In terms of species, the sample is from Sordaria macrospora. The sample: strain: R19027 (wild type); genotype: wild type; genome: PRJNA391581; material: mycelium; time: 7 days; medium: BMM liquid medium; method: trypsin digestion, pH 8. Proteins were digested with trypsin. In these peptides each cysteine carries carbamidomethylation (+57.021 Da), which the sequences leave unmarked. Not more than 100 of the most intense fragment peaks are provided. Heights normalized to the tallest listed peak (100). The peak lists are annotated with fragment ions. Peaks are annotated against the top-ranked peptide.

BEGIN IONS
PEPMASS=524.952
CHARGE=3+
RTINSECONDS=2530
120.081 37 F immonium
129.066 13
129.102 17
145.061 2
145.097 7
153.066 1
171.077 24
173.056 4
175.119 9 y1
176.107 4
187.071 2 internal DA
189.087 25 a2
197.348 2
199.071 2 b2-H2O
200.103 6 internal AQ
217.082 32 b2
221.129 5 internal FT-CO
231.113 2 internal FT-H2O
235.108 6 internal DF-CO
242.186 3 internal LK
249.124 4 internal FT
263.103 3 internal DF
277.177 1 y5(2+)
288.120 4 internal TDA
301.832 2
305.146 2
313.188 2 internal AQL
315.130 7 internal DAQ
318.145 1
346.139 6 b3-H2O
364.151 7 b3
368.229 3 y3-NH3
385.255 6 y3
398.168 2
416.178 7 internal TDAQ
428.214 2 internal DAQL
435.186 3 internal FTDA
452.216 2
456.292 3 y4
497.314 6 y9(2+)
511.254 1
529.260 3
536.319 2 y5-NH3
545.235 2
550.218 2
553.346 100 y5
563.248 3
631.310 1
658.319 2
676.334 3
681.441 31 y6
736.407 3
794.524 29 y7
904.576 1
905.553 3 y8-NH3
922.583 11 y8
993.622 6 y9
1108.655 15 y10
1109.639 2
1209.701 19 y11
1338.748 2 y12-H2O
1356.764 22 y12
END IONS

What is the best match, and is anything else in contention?
TDFTDAQLKPAPLR [firm, 99%]

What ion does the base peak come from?
m/z 553.346, ion y5, the last 5 residues (PAPLR), charge 1+.

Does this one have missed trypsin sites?
The peptide contains none.